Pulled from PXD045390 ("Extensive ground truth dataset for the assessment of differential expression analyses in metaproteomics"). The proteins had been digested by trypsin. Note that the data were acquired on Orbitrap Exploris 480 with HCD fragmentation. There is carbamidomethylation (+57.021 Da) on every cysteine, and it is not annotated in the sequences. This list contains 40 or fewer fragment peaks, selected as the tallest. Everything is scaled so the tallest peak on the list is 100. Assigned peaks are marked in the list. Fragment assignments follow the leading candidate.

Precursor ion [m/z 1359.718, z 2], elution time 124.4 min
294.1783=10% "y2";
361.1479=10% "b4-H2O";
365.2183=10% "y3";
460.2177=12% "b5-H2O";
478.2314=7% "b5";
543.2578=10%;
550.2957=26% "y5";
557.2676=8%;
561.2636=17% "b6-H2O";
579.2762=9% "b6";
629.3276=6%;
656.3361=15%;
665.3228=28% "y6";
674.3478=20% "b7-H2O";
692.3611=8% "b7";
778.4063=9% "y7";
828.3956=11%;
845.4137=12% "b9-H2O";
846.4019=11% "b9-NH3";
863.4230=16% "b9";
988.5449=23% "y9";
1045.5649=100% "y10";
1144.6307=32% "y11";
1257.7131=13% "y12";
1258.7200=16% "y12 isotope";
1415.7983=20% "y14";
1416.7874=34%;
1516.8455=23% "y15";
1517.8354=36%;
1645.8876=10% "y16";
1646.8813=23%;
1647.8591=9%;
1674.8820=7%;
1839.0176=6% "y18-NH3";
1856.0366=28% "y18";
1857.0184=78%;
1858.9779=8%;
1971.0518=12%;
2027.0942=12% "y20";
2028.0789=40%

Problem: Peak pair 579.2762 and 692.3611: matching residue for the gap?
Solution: Observed difference: 113.0849. Matching residue: leucine or isoleucine (L/I). Residue mass: 113.0841.

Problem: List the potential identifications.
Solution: AYGSVTIGNPLETGTLVGPLIDGQAFK
Chance of being right: 99%

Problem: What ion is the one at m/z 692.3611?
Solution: The signal at m/z 692.3611 is annotated b7: the first 7 residues (AYGSVTI), charge 1+.